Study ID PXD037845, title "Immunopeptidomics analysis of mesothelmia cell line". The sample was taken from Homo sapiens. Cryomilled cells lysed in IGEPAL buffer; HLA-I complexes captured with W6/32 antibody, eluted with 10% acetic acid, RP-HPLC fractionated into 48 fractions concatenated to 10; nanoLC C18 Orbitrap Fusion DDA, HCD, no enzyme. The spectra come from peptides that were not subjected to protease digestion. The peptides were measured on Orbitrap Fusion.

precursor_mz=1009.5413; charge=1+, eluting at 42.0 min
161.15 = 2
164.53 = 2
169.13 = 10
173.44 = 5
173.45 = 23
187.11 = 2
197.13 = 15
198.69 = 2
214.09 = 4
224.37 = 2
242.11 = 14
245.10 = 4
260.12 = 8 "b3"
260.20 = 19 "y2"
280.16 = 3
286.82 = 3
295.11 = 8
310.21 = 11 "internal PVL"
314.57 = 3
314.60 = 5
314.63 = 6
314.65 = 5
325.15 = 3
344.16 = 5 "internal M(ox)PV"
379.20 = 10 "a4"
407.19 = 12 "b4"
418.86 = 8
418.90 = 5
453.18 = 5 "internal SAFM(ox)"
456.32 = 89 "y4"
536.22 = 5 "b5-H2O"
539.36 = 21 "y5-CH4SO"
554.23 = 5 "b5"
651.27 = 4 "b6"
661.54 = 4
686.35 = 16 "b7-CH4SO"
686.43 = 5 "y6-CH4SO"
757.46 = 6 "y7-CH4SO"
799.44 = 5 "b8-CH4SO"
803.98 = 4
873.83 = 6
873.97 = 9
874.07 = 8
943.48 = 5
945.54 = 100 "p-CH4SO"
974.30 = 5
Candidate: TSAFM(ox)PVLK, 99%
Mods: oxidation on M5
Matched intensity: 65%
Protein match: Protein transport protein Sec31A (SEC31A, O94979)
Position in protein: 1201-1209
Taxon: Homo sapiens
Precursor neutral mass: 1008.534 Da
Residues the ladder does not order: T1-A3, L8-K9